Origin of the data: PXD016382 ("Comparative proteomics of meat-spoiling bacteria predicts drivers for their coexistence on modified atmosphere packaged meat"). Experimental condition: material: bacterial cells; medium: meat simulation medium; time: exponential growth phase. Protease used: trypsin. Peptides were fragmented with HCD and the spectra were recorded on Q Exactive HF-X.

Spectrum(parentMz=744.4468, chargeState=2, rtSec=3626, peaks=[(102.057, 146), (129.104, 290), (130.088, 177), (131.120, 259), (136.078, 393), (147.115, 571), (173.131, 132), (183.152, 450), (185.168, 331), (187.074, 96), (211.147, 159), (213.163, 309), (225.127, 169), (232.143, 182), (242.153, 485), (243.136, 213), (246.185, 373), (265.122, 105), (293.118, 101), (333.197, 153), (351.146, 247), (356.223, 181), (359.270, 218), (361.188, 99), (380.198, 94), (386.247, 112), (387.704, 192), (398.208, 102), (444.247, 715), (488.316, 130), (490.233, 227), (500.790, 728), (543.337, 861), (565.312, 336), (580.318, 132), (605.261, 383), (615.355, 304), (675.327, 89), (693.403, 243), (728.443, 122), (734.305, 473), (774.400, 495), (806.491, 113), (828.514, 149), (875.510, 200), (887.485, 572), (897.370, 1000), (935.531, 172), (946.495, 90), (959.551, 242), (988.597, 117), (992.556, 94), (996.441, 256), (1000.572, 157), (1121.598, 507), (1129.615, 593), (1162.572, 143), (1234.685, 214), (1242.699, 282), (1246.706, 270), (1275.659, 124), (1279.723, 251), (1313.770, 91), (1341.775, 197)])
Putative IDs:
#1 RGDGAPVVIIELVK + a sodium ion in place of a proton (+21.982 Da) (site open): high
From protein: Large ribosomal subunit protein bL17 (rplQ, A0A1D2LJE7) | Organism: Brochothrix thermosphacta
Fragment annotation:
147.115: y1 +K
246.185: y2 +V
359.270: y3 +L
488.316: y4 +E
351.146: b3 +RGD(+21.98)
675.327: b7
774.400: b8 +V
387.704: b8++
887.485: b9 +I
444.247: b9++
1000.572: b10 +I
500.790: b10++
1129.615: b11 +E
565.312: b11++
1242.699: b12 +L
1341.775: b13 +V
129.104: y1-H2O
130.088: y1-NH3
1313.770: y13-H2O
356.223: internal IIE
102.057: immonium E